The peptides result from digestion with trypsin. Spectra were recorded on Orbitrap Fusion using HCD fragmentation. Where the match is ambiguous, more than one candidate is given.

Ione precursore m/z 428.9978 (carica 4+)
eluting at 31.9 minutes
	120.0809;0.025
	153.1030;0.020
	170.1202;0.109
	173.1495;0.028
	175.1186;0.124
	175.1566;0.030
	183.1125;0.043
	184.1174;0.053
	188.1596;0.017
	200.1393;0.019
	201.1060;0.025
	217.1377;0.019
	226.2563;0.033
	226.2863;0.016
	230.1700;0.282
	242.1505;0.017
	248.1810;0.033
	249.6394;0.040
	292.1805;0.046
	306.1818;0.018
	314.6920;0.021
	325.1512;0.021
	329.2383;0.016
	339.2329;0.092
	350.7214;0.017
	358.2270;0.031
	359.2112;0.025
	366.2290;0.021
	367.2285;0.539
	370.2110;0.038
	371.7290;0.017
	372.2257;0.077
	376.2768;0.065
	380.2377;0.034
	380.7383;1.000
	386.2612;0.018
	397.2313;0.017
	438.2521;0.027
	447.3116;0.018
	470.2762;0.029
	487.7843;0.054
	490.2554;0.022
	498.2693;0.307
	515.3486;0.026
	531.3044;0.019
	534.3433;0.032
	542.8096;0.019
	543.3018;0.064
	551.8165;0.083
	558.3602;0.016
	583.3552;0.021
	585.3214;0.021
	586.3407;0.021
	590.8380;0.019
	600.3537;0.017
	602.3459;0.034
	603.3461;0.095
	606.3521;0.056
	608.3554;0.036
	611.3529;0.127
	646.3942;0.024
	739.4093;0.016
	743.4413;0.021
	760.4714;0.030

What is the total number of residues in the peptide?
Residue count: 10.

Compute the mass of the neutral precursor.
1711.962 Da = 4 × (m/z − 1.00728).

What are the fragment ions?
175.1186 y1 +R | 760.4714 y4 +PMK[+229.1629] | 380.7383 y4++ | 438.2521 y5++ +D | 487.7843 y6++ +V | 551.8165 y7++ +Q | 608.3554 y8++ +L | 367.2285 b1 +[+229.1629]-H | 184.1174 b1++ | 498.2693 b2 +M | 249.6394 b2++ | 611.3529 b3 +L | 306.1818 b3++ | 739.4093 b4 +Q | 370.2110 b4++ | 515.3486 y2-NH3 | 646.3942 y3-NH3 | 743.4413 y4-NH3 | 372.2257 y4-NH3++ | 542.8096 y7-H2O++ | 543.3018 y7-NH3++ | 339.2329 a1 | 470.2762 a2 | 583.3552 a3 | 242.1505 int. LQ | 230.1700 cleaved tag

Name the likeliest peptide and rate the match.
[+229.1629]-HMLQVDPMK[+229.1629]R
How sure: firm
Close rivals: none

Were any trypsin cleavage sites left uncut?
Yes; the enzyme missed 1, after K9.